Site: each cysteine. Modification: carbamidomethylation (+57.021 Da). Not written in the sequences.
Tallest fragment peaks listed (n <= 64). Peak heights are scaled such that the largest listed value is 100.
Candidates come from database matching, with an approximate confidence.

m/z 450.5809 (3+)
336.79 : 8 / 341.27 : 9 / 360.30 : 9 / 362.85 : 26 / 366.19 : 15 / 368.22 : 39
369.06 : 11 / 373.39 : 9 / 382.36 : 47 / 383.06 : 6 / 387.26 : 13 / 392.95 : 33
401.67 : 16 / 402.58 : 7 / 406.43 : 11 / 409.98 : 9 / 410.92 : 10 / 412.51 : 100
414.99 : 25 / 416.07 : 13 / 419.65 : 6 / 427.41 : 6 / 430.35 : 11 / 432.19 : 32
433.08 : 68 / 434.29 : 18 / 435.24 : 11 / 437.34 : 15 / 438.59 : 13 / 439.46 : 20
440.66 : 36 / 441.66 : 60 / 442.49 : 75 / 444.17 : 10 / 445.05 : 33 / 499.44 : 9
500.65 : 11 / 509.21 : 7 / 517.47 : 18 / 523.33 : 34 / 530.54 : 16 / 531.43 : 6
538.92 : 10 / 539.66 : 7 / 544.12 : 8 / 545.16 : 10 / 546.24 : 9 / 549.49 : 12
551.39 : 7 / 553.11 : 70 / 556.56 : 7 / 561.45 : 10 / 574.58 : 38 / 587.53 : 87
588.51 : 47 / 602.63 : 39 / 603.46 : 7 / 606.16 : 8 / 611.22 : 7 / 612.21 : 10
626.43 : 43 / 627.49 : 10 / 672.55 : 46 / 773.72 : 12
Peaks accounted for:
y3	360.30
y5	530.54
y6	587.53
y7^2+	362.85
y10^2+	538.92
y11^2+	574.58
b4	430.35
b6	626.43
b7^2+	382.36
b8^2+	410.92
b9^2+	439.46
b11^2+	553.11
b12^2+	602.63
y8^2+ or y12^3+	412.51
prec-18^3+	445.05
y5 iso1	531.43
b6 iso1	627.49
Likeliest peptide: DSARPVHGGLNVK
P(correct): 99%
Modifications: none
Elemental formula: C57H96N20O18
Mass error: -0.2 ppm
Backbone bonds with an ion: 10 of 12
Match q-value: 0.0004

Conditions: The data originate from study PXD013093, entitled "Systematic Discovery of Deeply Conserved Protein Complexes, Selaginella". Material from Selaginella moellendorffii was analysed. Experimental condition: run type: fraction series; material: green tissue; extract: native protein extract, size exclusion chromatography; fraction: SEC fraction 30. Digestion was done with trypsin. Instrument for these spectra: Orbitrap Fusion Lumos. MS2 resolution: low (0.5 m/z tolerance).